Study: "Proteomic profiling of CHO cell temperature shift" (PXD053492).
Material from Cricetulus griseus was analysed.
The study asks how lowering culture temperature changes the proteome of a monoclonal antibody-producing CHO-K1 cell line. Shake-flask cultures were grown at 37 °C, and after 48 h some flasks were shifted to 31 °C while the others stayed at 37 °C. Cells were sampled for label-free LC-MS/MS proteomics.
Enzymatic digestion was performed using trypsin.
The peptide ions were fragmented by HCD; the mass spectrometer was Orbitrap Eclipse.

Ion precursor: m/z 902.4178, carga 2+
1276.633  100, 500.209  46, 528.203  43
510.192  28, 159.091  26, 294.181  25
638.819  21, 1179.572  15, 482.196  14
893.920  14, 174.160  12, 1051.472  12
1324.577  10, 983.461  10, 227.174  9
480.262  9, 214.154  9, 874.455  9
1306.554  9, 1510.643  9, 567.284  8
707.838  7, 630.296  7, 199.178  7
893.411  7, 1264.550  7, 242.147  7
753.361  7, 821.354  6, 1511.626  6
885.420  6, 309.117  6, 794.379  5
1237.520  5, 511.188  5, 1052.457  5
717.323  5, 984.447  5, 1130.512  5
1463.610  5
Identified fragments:
y(2)	294.181
y(3)	480.262
y(4)	567.284
y(5)	753.361
y(7)	983.461
y(9)	1179.572
y(10)	1276.633
y(10)^2	638.819
y(13)^2	794.379
b(5)	528.203
b(10)	1051.472
b(12)	1324.577
b(13)	1510.643
b(5)-H2O	510.192
b(12)-H2O	1306.554
a(5)	500.209
parent-H2O^2	893.411
parent-NH3^2	893.920
imm. W	159.091
Proposed peptide: SESSHPPVTEWSWFK
Probability: 0.99
Alternatives: none
Formula: C84H114N20O25
Monoisotopic mass: 1802.8264 Da
Explained intensity: 73%
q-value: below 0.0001
Measured neutral mass: 1802.821 Da
Order not shown by the fragments: S1-E2, S3-H5, P7-V8, T9-E10, F14-K15